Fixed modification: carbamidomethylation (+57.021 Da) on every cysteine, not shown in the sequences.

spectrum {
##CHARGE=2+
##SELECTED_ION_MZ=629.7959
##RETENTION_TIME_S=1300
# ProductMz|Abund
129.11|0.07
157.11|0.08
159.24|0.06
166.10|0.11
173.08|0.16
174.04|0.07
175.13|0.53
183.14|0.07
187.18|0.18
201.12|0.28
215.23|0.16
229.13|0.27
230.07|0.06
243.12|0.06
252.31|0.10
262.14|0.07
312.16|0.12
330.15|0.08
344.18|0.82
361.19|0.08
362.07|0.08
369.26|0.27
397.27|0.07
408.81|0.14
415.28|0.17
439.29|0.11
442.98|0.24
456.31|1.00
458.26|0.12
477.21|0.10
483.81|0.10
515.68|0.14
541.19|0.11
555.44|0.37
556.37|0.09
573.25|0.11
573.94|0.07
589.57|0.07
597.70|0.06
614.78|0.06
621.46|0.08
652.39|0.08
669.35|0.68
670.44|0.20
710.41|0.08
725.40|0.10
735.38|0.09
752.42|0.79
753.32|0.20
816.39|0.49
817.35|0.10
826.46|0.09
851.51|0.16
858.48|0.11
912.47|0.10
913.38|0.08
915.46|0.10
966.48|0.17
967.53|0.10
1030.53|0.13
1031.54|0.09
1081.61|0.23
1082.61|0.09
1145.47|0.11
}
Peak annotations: 175.13 [y1+], 312.16 [y2+], 369.26 [y3+], 456.31 [y4+], 555.44 [y5+], 669.35 [y6+], 816.39 [y7+], 408.81 [y7++], 915.46 [y8+], 458.26 [y8++], 1030.53 [y9+], 515.68 [y9++], 1145.47 [y10+], 229.13 [b2+], 344.18 [b3+], 157.11 [y1-H2O+], 439.29 [y4-NH3+], 652.39 [y6-NH3+], 201.12 [a2+], 415.28 [a4+], 573.25 [y10++ or b5-NH3+], 556.37 [y5+ isotope], 670.44 [y6+ isotope], 817.35 [y7+ isotope], 1031.54 [y9+ isotope]
Proposed sequence: IDDVM(+15.99)NVSGHR
Probability correct: 99%
Other candidates: n/a
Modified residues: oxidation on M5
Calculated mass: 1257.5772 Da
Precursor mass error: +0.0 ppm
Share of listed intensity explained: 58%
Backbone bonds with an ion: 10 of 10
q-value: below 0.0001
Protein match: Acetyl-coenzyme A synthetase (acsA, A0R5G1)
Location: 812-822
Protein's organism: Mycolicibacterium smegmatis
Order not fixed by the main ion series: none

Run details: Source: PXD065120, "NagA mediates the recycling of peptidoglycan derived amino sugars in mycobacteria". The sample was taken from Mycolicibacterium smegmatis. Sample details: material: whole cells; medium: Middlebrook 7H9; time: mid-exponential phase (OD600 0.8); genotype: wild type. The proteins were cleaved with trypsin. Measurements were performed with Orbitrap Fusion as the instrument. Fragments were measured at unit resolution, so match them within 0.5 m/z.